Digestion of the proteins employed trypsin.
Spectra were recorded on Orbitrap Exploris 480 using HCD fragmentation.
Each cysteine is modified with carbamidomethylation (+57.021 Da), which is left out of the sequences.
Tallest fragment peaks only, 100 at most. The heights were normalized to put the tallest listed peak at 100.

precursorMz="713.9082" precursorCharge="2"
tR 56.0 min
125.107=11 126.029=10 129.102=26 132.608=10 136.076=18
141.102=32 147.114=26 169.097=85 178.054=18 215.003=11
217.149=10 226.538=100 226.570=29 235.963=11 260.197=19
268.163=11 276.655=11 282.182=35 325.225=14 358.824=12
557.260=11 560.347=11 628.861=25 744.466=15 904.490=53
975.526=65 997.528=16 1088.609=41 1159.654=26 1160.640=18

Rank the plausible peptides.
LGPALACGNTIVLK 99%

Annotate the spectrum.
975.526: y9+; 904.490: y8+; 1088.609: y10+; 282.182: int PAL; 129.102: y1-H2O+; 147.114: y1+; 1159.654: y11+; 628.861: y12++; 260.197: y2+; 744.466: y7+; 268.163: b3+

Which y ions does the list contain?
y1, y2, y7, y8, y9, y10, y11 and y12.

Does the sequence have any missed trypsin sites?
Missed cleavages: none.

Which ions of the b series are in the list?
b3.